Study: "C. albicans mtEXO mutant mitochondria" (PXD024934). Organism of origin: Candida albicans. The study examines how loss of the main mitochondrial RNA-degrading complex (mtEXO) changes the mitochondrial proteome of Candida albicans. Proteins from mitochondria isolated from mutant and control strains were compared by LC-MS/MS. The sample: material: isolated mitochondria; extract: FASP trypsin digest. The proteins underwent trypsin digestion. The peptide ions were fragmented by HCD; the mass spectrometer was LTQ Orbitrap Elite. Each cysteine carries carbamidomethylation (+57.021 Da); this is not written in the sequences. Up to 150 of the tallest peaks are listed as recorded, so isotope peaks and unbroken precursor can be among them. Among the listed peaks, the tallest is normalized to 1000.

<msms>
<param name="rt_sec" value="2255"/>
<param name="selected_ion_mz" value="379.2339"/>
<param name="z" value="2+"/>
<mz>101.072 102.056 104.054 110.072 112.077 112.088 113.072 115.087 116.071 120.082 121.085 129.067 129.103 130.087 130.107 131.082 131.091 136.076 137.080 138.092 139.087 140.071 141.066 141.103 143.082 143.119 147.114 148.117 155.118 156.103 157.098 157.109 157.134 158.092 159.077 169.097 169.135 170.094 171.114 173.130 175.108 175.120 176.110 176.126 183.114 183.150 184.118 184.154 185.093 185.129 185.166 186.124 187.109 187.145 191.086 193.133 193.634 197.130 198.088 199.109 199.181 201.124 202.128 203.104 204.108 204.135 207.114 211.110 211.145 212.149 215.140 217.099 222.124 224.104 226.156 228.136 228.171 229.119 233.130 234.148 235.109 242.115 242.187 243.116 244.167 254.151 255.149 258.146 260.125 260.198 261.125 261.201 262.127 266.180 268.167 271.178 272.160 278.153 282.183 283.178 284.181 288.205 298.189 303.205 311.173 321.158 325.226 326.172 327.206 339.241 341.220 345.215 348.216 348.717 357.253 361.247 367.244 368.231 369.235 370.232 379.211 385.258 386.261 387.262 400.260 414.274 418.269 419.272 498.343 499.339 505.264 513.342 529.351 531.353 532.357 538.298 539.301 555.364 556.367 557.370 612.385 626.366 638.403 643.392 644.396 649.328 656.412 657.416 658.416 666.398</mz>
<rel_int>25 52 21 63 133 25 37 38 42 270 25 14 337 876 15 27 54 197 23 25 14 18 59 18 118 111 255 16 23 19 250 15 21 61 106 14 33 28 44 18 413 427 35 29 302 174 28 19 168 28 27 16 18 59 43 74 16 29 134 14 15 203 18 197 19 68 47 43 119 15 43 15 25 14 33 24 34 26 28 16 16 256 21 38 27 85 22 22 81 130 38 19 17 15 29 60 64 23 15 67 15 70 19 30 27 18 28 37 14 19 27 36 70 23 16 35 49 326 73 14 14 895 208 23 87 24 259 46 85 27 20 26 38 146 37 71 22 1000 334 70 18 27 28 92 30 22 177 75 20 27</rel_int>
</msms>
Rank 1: TTGIPLR
Match confidence: almost certain
Chemical formula: C33H60N10O10; Calculated monoisotopic mass: 756.4494 Da; Matched intensity: 43%; Backbone bonds with an ion: 6 of 6; From protein: Mis12p (MIS12, A0A1D8PRL4); Position in protein: 230-236; Measured neutral mass: 756.453 Da; Residues the ladder does not order: none
Marked peaks:
mz,ion
175.12,y1 +R
288.21,y2 +L
385.26,y3 +P
498.34,y4 +I
555.36,y5 +G
656.41,y6 +T
203.10,b2 +TT
260.13,b3 +G
157.11,y1-H2O
158.09,y1-NH3
271.18,y2-NH3
368.23,y3-NH3
638.40,y6-H2O
185.09,b2-H2O
242.12,b3-H2O
175.11,a2
370.23,precursor-H2O++
254.15,internal TGI-H2O
268.17,internal GIP
272.16,internal TGI
112.09,imm R-NH3
176.11,a2 iso1
204.11,b2 iso1
243.12,b3-H2O iso1
369.24,y3-NH3 iso1
386.26,y3 iso1
387.26,y3 iso2
556.37,y5 iso1
557.37,y5 iso2
657.42,y6 iso1
658.42,y6 iso2